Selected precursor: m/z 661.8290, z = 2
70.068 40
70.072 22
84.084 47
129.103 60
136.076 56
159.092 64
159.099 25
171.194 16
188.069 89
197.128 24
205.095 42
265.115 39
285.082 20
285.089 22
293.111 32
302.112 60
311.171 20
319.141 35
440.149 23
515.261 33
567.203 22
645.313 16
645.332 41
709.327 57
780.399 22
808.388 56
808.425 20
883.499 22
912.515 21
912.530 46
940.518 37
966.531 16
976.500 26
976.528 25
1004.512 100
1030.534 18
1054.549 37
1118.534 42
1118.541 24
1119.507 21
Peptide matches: {"YEM(+15.99)IRVPVNW": "very strong, 99%"}
PTMs: oxidation on M3
Monoisotopic mass: 1321.6489 Da
Precursor error: -4.1 ppm
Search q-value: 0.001
Protein match: Plastin-1 (PLS1, Q14651)
Position in protein: 431-440
Residues the ladder does not order: Y1-E2, I4-R5, P7-V8
Fragment annotation:
70.068 40 [imm. P]
70.072 22 [?]
84.084 47 [?]
129.103 60 [?]
136.076 56 [imm. Y]
159.092 64 [imm. W]
159.099 25 [?]
171.194 16 [?]
188.069 89 [?]
197.128 24 [int(VP)]
205.095 42 [y1]
265.115 39 [a2]
285.082 20 [?]
285.089 22 [?]
293.111 32 [b2]
302.112 60 [y2-NH3]
311.171 20 [int(PVN)]
319.141 35 [y2]
440.149 23 [b3]
515.261 33 [y4]
567.203 22 [?]
645.313 16 [?]
645.332 41 [b5-CH4SO]
709.327 57 [b5]
780.399 22 [a6]
808.388 56 [b6]
808.425 20 [?]
883.499 22 [y7]
912.515 21 [?]
912.530 46 [?]
940.518 37 [b8-CH4SO]
966.531 16 [?]
976.500 26 [?]
976.528 25 [?]
1004.512 100 [b8]
1030.534 18 [y8]
1054.549 37 [?]
1118.534 42 [?]
1118.541 24 [b9]
1119.507 21 [?]

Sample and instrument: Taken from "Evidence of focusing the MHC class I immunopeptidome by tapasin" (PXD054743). Taxon: Homo sapiens. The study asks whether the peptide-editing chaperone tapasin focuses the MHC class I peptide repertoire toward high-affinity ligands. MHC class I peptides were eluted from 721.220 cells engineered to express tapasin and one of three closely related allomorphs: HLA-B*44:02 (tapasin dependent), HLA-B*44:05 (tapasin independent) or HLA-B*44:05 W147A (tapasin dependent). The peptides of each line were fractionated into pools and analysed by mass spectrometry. The sample: strain: LCL 721.220; material: B-lymphoblast cell line; genotype: HLA-B*44:02 with tapasin; extract: MHC class I immunoaffinity purified peptides, acid eluted; fraction: 2. Prep note: protease digestion skipped. Spectrometer: TripleTOF 5600.